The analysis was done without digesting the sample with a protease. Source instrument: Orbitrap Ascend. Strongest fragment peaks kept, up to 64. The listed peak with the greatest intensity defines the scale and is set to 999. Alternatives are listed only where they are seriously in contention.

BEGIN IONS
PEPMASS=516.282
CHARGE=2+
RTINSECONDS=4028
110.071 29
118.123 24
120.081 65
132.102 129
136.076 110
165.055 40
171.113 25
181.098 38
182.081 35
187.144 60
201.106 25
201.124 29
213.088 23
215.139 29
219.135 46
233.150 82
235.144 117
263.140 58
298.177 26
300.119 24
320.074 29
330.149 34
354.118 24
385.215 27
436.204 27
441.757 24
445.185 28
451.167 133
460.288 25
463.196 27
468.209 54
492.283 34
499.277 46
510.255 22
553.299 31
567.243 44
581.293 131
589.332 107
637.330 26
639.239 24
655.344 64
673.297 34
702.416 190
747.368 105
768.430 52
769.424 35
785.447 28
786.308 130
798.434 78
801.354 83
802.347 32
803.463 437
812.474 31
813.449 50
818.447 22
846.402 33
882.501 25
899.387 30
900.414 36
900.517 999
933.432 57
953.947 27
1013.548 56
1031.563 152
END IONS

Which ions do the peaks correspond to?
y1 (132.10), a2 (201.11), y2-H2O (215.14), y2 (233.15), b3 (330.15), y8-H2O++ (441.76), y4 (460.29), y5 (589.33), y6 (702.42), y7-H2O (785.45), y7 (803.46), y8-H2O (882.50), y8 (900.52), precursor (1031.56)

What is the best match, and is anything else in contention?
MPTIERATL
Conf.: near certain

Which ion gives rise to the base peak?
m/z 900.517 = y8; the last 8 residues (PTIERATL), charge 1+.

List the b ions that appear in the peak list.
b3.